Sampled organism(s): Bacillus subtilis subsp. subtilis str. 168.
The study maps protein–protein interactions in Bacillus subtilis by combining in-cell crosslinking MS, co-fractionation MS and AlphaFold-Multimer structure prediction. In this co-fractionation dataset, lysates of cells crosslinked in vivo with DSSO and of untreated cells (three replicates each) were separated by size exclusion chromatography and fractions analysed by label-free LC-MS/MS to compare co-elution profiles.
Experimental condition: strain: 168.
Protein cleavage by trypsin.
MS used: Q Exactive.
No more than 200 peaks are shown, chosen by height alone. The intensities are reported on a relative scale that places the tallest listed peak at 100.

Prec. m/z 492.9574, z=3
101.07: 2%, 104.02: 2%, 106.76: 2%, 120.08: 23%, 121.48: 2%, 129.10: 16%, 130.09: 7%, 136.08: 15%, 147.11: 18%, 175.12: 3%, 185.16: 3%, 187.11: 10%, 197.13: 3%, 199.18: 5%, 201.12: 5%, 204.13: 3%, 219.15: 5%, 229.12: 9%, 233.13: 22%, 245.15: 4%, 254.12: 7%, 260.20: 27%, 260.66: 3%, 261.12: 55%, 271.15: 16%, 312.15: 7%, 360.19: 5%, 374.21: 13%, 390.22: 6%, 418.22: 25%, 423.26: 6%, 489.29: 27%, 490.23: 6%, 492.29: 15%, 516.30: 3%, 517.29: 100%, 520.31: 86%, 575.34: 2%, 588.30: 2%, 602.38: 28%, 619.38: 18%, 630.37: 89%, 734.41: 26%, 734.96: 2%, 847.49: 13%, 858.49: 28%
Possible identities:
1) NRFVIIDVPYIK, probability 99%
Modified residues: none | Chemical formula: C71H113N17O17 | Theoretical neutral mass: 1475.8500 Da | Error: +0.2 ppm | Bonds covered: 10 of 11 | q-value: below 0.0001 | Protein: Uncharacterized protein YojN (yojN, O31850) | Location: 202-213
Assignments: y1 at 147.11, y2 at 260.20, y3 at 423.26, y4 at 520.31, y4(2+) at 260.66, y5 at 619.38, y6 at 734.41, y7 at 847.49, b2 at 271.15, b3 at 418.22, b4 at 517.29, b5 at 630.37, b7 at 858.49, y1-H2O at 129.10, y1-NH3 at 130.09, b2-NH3 at 254.12, a3 at 390.22, a4 at 489.29, a5 at 602.38, int VP at 197.13, int ID-CO at 201.12, int ID at 229.12, int PY-CO at 233.13, int PY at 261.12, int DVP at 312.15, int VPY at 360.19, int PYI at 374.21, immonium F at 120.08, immonium Y at 136.08